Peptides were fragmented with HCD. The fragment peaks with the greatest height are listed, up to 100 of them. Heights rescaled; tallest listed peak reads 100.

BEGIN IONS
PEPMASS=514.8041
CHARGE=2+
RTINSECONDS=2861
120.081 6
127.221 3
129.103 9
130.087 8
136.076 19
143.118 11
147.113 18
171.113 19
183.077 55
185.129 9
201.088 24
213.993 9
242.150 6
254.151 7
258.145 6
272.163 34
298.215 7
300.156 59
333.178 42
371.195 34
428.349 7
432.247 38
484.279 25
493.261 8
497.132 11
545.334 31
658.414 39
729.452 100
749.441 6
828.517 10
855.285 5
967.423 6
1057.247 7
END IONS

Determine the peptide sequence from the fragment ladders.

The precursor m/z of 514.8041 at charge 2+ translates to a neutral mass of 1027.594 Da.

y ions: C-terminus first, starting mass water plus a proton (19.018):
y1 147.113: +128.095 = K
y 333.178: +186.065 = a gap that fits W, or A + D, or E + G (order open)
y 432.247: +99.069 = V
y 545.334: +113.087 = L/I
y 658.414: +113.080 = L/I
y 729.452: +71.038 = A
y 828.517: +99.065 = V
Step from the last y ion to MH+: 200.08 = a gap that fits A + E (order open)

Here is the b series, read from the N-terminus and starting from a proton (1.007):
b2 201.088: +200.081 = a gap that fits A + E (order open)
b3 300.156: +99.068 = V
b4 371.195: +71.039 = A
b5 484.279: +113.084 = L/I

So far the sequence reads <gap 200.081>VALLV<gap 186.065>K, with masses in place of the unread parts. L = Leu or Ile.

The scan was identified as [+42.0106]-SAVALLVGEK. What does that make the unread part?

200.081 Da is [+42.0106]-SA, whose residues add up to 200.080.
186.065 Da is GE, whose residues add up to 186.064.
Total: 1027.591 Da calculated, 1027.594 Da from the precursor.

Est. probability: 0.99
Fragment matches: 129.103 (y1-H2O); 130.087 (y1-NH3); 143.118 (int(AV-CO)); 147.113 (y1); 171.113 (int(AV)); 183.077 (b2-H2O); 185.129 (int(AL)); 201.088 (b2); 242.150 (int(AVA)); 258.145 (y2-H2O); 272.163 (a3); 298.215 (int(ALL)); 300.156 (b3); 333.178 (y3); 371.195 (b4); 432.247 (y4); 484.279 (b5); 545.334 (y5); 658.414 (y6); 729.452 (y7); 828.517 (y8)